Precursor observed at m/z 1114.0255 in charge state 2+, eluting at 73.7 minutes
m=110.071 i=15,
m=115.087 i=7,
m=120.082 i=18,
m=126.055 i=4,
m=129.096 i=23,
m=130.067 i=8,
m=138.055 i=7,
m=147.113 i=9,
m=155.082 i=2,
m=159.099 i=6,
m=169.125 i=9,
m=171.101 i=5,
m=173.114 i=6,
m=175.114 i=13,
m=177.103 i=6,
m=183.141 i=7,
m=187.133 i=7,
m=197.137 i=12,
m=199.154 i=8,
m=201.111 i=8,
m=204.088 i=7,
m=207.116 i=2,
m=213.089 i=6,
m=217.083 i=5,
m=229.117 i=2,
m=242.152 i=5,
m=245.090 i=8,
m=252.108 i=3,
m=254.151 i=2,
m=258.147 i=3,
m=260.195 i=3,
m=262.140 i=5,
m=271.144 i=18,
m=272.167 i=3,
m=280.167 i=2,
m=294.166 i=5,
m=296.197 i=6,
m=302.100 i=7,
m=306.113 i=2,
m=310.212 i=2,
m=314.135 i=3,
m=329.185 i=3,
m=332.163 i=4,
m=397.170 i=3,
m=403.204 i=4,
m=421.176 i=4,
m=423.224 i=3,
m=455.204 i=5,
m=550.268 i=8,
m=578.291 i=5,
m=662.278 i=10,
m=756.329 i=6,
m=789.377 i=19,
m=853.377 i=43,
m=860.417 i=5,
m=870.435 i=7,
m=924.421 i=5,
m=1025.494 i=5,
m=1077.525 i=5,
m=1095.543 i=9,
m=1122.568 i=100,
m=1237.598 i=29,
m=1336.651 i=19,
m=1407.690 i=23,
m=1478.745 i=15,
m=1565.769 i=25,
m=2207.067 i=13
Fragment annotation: 120.082 is Imm-F | 213.089 is internal DP | 217.083 is a_2 | 242.152 is internal AAV | 302.100 is b_3 | 329.185 is internal VSAA | 403.204 is y_4 | 550.268 is y_5 | 662.278 is b_6 | 1122.568 is y_11 | 1237.598 is y_12 | 1336.651 is y_13 | 1407.690 is y_14 | 1478.745 is y_15 | 1565.769 is y_16
Top candidate: DEGFNVSAAVDPATGFVFGGNR
Confidence: 90%
Also possible: none found
Calculated monoisotopic mass: 2226.0342 Da; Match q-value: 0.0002; Precursor neutral mass: 2226.036 Da; Order taken from the database: D1-G3, F4-V6, P12-V17, G19-R22

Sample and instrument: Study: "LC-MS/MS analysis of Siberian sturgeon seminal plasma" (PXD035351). The sample was sourced from Acipenser baerii. Experimental condition: material: seminal plasma; treatment: LH-RH injection. Proteolysis: trypsin. Instrument: Orbitrap Exploris 480.